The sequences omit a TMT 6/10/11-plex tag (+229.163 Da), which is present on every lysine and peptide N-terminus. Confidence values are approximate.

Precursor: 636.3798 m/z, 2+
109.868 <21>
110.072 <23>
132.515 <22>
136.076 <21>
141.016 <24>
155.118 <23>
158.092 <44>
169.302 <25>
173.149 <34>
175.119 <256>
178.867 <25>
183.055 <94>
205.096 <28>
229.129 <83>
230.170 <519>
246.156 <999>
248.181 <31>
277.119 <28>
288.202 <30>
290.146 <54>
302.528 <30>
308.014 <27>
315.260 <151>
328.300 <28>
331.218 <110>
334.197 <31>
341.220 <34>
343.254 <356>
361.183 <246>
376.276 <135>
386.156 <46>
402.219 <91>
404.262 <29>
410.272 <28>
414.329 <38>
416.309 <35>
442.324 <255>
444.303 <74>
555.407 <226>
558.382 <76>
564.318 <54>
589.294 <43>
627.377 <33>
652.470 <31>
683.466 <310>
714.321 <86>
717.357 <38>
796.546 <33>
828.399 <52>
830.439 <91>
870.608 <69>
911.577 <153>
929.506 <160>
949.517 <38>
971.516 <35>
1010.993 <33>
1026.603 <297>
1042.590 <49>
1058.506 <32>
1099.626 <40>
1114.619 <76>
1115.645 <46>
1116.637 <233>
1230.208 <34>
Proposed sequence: IVLQIDN[+0.9840]AR
Estimated confidence: 0.50
Lower-ranked matches: LVLQIDN[+0.9840]AR (prob. 0.50)
The I/L forms fit the peaks equally well.
Measured neutral mass: 1270.745 Da
Fragment ions, assuming the first:
ion	m/z
y1-NH3	158.092
y1	175.119
y2-NH3	229.129
tag ion	230.170
y2	246.156
a1	315.260
int VLQ	341.220
b1	343.254
y3	361.183
a2	414.329
b2	442.324
b3	555.407
y5	589.294
parent-H2O^2+	627.377
b4	683.466
y6	717.357
b5	796.546
y7	830.439
b6	911.577
y8	929.506
b7	1026.603

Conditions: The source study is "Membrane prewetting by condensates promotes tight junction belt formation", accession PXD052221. In terms of species, the sample is from Canis lupus familiaris. The peptides come from proteins digested with trypsin. Run on Orbitrap Fusion Lumos.